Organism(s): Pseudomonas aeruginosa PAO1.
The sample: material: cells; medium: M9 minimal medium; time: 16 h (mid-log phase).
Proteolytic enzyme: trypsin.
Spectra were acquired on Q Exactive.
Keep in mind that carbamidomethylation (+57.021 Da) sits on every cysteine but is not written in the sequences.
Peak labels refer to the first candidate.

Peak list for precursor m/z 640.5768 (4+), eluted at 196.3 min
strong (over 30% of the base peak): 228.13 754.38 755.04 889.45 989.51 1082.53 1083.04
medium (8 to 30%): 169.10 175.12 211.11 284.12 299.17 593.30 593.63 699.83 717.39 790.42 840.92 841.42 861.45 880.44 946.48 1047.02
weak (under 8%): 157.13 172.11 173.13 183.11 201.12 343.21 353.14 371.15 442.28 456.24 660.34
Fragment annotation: 889.45 y17++; 228.13 b2; 989.51 y9; 1082.53 y21++; 211.11 b2-NH3; 284.12 PAD internal; 299.17 b3; 169.10 AP internal; 1047.02 y20++; 880.44 y17-H2O++; 841.42 y16++ iso1; 790.42 y7; 840.92 y16++; 175.12 y1; 861.45 y8; 371.15 PADS internal; 343.21 y3; 442.28 y4; 172.11 y3++; 201.12 SL internal; 173.13 SL-CO internal; 183.11 SL-H2O internal
First choice: VQAPADSLPALVAAVEQAGYQVPAR plus a calcium ion in place of two protons (+37.947 Da), site not determined - 90%
From protein: P-type Cu(2+) transporter (PA3920, Q9HX93)
Position in protein: 49-73
Organism: Pseudomonas aeruginosa